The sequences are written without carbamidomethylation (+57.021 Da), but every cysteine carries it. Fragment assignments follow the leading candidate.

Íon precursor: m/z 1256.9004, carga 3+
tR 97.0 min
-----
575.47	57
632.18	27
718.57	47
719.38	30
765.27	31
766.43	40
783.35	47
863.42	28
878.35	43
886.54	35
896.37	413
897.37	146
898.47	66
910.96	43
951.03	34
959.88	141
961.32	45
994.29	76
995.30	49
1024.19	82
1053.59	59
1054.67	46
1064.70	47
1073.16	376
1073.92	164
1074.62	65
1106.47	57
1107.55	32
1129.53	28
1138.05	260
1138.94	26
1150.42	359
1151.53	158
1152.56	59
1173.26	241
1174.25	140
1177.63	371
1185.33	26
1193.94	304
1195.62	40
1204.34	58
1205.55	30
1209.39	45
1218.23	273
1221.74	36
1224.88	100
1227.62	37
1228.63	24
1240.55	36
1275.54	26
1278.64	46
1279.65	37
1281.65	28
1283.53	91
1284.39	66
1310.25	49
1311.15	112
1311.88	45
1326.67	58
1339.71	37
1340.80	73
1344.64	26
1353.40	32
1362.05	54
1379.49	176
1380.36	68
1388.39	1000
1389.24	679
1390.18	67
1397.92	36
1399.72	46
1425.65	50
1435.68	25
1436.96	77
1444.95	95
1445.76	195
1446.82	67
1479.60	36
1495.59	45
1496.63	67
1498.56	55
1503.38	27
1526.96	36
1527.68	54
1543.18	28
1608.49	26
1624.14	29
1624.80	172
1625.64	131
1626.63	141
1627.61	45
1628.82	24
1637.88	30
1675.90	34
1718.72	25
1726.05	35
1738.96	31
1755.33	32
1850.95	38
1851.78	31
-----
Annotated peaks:
783.35 b8-H3PO4+
886.54 y8+
896.37 b9-H3PO4+
897.37 b9-H3PO4+ iso1
959.88 y19++
994.29 b9+
995.30 b9+ iso1
1024.19 y21-H3PO4++ or y20++
1053.59 y9+
1054.67 y9+ iso1
1073.16 y21++
1150.42 y10+
1151.53 y10+ iso1
1173.26 y23++
1278.64 y12+
1279.65 y12+ iso1
1283.53 y25++
1326.67 b13-H3PO4+
1379.49 y27-H2O++ or y27-NH3++
1388.39 y27++
1444.95 y28++
1495.59 b14+
1624.80 b15+
1625.64 b15+ iso1
1850.95 b17+
1851.78 b17+ iso1
Best match: EGS(+79.97)LGDELLPLGYAEPEPQEGASAGAPS(+79.97)PTLELASR
Confidence in the match: 90%
Other candidates: EGS(+79.97)LGDELLPLGYAEPEPQEGASAGAPSPT(+79.97)LELASR (5%)
The fragments leave the site open.
Molecular formula: C156H248N40O64P2; Theoretical neutral mass: 3767.6856 Da; Mass error: -1.7 ppm; Cleavages seen: 11 of 35; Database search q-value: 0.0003; Neutral mass: 3767.679 Da

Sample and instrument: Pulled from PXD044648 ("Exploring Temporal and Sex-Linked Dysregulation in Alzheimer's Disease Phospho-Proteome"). The sample originates from Mus musculus. Conditions of this sample: material: hippocampus; time: 9 months of age; extract: TiO2-enriched phosphopeptides. Cleaved with trypsin. Tandem mass spectra were obtained on LTQ Orbitrap Elite by means of CID fragmentation. Fragment tolerance: 0.5 m/z.